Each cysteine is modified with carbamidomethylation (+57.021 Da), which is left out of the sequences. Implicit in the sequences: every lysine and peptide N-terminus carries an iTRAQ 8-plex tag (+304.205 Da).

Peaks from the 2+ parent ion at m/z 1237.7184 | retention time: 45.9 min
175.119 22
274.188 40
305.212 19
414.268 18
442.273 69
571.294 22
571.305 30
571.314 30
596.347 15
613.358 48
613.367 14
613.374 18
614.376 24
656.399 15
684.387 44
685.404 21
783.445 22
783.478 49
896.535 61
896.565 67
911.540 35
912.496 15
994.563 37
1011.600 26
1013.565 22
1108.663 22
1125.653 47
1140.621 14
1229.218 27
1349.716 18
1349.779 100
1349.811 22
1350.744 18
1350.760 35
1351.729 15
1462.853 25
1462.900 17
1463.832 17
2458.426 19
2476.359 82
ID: HEIVQTLPLQDGLIPLEVR (99%)
Mods: only the fixed ones; Molecular formula: C105[13C]7H188N29[15N]O32; Calculated monoisotopic mass: 2473.4211 Da; Error: +0.5 ppm; Cleavages seen: 12 of 18; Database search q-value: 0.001; Organism: Felis catus; Measured neutral mass: 2473.422 Da
Fragment ions:
1349.779: y12
442.273: b1
896.565: y8
783.478: b4
1125.653: b7
684.387: b3
274.188: y2
994.563: b6-H2O
911.540: b5
571.314: b2
1229.218: p-NH3++
1011.600: y9
1462.853: y13
175.119: y1
305.212: intact tag
1463.832: b10
596.347: y5-NH3
656.399: a3
613.367: y5

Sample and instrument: The biological source of the sample is Felis catus. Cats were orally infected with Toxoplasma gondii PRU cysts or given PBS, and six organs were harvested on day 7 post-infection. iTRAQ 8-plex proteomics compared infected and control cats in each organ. Protein digestion was performed with trypsin. What were the spectra measured on? TripleTOF 5600.